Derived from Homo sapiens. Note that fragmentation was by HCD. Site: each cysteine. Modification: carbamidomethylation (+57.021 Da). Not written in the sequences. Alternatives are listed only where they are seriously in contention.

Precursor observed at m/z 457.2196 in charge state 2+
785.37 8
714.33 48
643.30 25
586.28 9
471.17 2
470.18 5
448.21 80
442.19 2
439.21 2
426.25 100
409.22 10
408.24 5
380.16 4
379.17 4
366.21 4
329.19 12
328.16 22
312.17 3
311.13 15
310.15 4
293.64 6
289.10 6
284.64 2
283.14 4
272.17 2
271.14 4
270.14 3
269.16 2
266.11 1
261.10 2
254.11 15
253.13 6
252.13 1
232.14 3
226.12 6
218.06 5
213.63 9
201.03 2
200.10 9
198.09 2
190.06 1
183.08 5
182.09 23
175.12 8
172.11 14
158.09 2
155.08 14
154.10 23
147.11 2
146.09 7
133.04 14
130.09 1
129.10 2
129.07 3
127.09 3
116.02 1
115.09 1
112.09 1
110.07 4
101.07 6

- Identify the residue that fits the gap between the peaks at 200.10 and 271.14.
  The separation is 71.04, consistent with alanine (A) at residue mass 71.04.

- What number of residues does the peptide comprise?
  A total of 9 residues.

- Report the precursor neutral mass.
  912.425 Da = 2 × (m/z − 1.00728).

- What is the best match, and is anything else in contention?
  1. QAAGCPPGR (prob. 0.99)

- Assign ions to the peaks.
  101.07: a1, 112.09: imm(R-NH3), 127.09: internal PG-CO, 129.07: internal AG, 133.04: imm(C(cam)), 155.08: internal PG, 158.09: y1-NH3, 172.11: a2, 175.12: y1, 182.09: b2-H2O, 183.08: b2-NH3, 190.06: internal GC-CO, 200.10: b2, 213.63: y4++, 218.06: internal GC, 232.14: y2, 252.13: internal PPG, 253.13: b3-H2O, 254.11: b3-NH3, 271.14: b3, 289.10: internal AGC, 293.64: y5++, 310.15: b4-H2O, 311.13: b4-NH3, 312.17: y3-NH3, 328.16: b4, 329.19: y3, 408.24: y4-H2O, 409.22: y4-NH3, 426.25: y4, 448.21: p-H2O++, 470.18: b5-H2O, 471.17: b5-NH3, 586.28: y5, 643.30: y6, 714.33: y7, 785.37: y8

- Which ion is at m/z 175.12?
  Peak m/z 175.12 -> y1: the last residue (R), charge 1+.

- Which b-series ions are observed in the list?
  b2, b3 and b4.

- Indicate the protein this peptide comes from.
  IgGFc-binding protein (FCGBP, Q9Y6R7), residues 5209 to 5217.